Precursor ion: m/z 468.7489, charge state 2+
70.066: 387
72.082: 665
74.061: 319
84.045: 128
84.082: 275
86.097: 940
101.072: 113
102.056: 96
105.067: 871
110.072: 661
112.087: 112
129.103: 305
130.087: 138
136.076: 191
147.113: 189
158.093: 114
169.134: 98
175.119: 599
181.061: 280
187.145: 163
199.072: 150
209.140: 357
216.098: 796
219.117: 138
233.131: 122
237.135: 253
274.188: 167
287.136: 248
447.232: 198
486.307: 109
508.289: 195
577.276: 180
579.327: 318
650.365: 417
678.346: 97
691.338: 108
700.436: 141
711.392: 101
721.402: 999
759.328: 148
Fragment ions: 72.082 (immonium V); 84.045 (immonium Q-NH3); 101.072 (immonium Q); 112.087 (immonium R-NH3); 136.076 (immonium Y); 158.093 (y1-NH3); 175.119 (y1); 199.072 (b2-NH3); 216.098 (b2); 287.136 (b3); 508.289 (y4); 579.327 (y5); 650.365 (y6); 691.338 (b7); 721.402 (y7)
Top hit: SQAAAYVAR (confidence 99%)
Modifications: none
Formula: C40H65N13O13
Calculated monoisotopic mass: 935.4825 Da
Error: +0.8 ppm
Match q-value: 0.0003
Taxon: Streptomyces rimosus
Neutral mass: 935.483 Da
Stretches of unproven order: S1-Q2, Y6-V7

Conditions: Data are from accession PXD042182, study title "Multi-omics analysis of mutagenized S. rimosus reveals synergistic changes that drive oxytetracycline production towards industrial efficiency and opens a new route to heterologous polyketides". The sample was sourced from Streptomyces rimosus subsp. rimosus. Experimental condition: material: cells. The protease here was trypsin. Which instrument? Q Exactive HF. The peak lists were processed by MaxQuant, which moves fragments of known charge to their 1+ m/z.